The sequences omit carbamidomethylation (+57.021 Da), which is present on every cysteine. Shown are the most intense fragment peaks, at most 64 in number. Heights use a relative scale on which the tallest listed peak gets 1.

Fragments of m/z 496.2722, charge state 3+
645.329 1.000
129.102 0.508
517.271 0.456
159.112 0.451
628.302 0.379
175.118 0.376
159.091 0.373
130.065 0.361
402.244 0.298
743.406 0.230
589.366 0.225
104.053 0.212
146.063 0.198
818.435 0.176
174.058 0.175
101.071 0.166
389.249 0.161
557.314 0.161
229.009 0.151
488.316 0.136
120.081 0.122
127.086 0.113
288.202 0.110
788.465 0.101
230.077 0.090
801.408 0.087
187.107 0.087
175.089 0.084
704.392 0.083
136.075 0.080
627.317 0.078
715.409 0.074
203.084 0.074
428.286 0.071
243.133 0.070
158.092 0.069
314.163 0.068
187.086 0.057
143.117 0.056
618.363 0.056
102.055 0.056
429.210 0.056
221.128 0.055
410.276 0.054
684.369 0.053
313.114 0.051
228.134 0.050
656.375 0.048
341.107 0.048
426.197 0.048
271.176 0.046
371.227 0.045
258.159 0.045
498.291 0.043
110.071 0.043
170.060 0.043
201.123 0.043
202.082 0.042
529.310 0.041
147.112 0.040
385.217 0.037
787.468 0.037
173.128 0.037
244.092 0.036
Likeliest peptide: SVKLEWVQDNIR, probability 0.99
Precursor error: +0.5 ppm; Cleavages seen: 8 of 11; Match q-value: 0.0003; From protein: Pre-mRNA-processing factor 6 (PRPF6, O94906); Position in protein: 681-692; Organism: Homo sapiens; Order not shown by the fragments: S1-V2, K3-L4, E5-W6
Fragment matches: y5+ 645.33; y4+ 517.27; a2+ 159.11; y5-NH3+ 628.30; y1+ 175.12; Imm-W 159.09; y3+ 402.24; b6+ 743.41; Imm-Q 101.07; y2+ 288.20; DN internal 230.08; b2+ 187.11; y5-H2O+ 627.32; a6+ 715.41; b4+ 428.29; LE internal 243.13; y1-NH3+ 158.09; y5-H2O++ 314.16; Imm-E 102.06; LEW internal 429.21; b4-H2O+ 410.28; VQ internal 228.13; y2-NH3+ 271.18; KLE internal 371.23; DN-CO internal 202.08; y3-NH3+ 385.22; QD internal 244.09

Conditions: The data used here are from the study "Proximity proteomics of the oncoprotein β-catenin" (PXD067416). Organism: Homo sapiens. Sample conditions: strain: HEK293T; material: cells, streptavidin pull-down of biotinylated proteins; treatment: biotin; dose: 500 µM biotin; time: 3 h biotin labelling; medium: DMEM with 10% fetal bovine serum. Protease: trypsin. The peptide ions were fragmented by HCD; the mass spectrometer was LTQ Orbitrap Velos.